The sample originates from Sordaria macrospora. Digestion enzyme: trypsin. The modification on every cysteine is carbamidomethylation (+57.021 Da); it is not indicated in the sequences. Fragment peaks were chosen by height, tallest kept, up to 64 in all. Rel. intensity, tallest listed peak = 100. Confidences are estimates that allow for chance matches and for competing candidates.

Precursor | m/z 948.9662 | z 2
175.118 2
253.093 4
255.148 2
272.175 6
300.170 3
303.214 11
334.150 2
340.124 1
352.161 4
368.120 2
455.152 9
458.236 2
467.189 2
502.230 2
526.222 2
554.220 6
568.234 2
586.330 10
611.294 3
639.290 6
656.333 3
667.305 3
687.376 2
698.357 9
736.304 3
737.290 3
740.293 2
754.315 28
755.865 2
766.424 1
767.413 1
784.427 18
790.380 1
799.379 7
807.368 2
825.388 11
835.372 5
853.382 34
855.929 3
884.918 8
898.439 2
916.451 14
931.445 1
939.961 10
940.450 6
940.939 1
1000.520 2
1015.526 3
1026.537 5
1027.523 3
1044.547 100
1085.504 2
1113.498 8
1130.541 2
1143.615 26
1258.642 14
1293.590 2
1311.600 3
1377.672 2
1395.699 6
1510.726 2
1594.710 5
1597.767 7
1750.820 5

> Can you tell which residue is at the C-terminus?
Lysine (K)

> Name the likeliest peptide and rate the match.
1. WLSDHDVPYPTPADRK (99%)

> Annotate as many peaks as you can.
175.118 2 ?
253.093 4 internal-DH
255.148 2 ?
272.175 6 a(2)
300.170 3 b(2)
303.214 11 y(2)
334.150 2 ?
340.124 1 internal-SDH
352.161 4 internal-HDV
368.120 2 internal-DHD
455.152 9 internal-SDHD
458.236 2 ?
467.189 2 internal-DHDV
502.230 2 b(4)
526.222 2 ?
554.220 6 ?
568.234 2 ?
586.330 10 y(5)
611.294 3 a(5)
639.290 6 b(5)
656.333 3 ?
667.305 3 ?
687.376 2 y(6)
698.357 9 y(12)²⁺
736.304 3 b(6)-H2O
737.290 3 ?
740.293 2 ?
754.315 28 b(6)
755.865 2 y(13)²⁺
766.424 1 y(7)-H2O
767.413 1 y(7)-NH3
784.427 18 y(7)
790.380 1 y(14)-H2O²⁺
799.379 7 y(14)²⁺
807.368 2 ?
825.388 11 a(7)
835.372 5 b(7)-H2O
853.382 34 b(7)
855.929 3 y(15)²⁺
884.918 8 ?
898.439 2 ?
916.451 14 ?
931.445 1 ?
939.961 10 precursor-H2O²⁺
940.450 6 precursor-NH3²⁺
940.939 1 ?
1000.520 2 ?
1015.526 3 ?
1026.537 5 y(9)-H2O
1027.523 3 y(9)-NH3
1044.547 100 y(9)
1085.504 2 a(9)
1113.498 8 b(9)
1130.541 2 ?
1143.615 26 y(10)
1258.642 14 y(11)
1293.590 2 b(11)-H2O
1311.600 3 b(11)
1377.672 2 ?
1395.699 6 y(12)
1510.726 2 y(13)
1594.710 5 b(14)
1597.767 7 y(14)
1750.820 5 b(15)

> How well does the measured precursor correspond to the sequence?
Theoretical m/z 948.9656; mass error +0.7 ppm.

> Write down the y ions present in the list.
y2, y5, y6, y7, y9, y10, y11, y12, y13, y14 and y15.

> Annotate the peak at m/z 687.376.
m/z 687.376: y(6), the last 6 residues (TPADRK), charge 1+.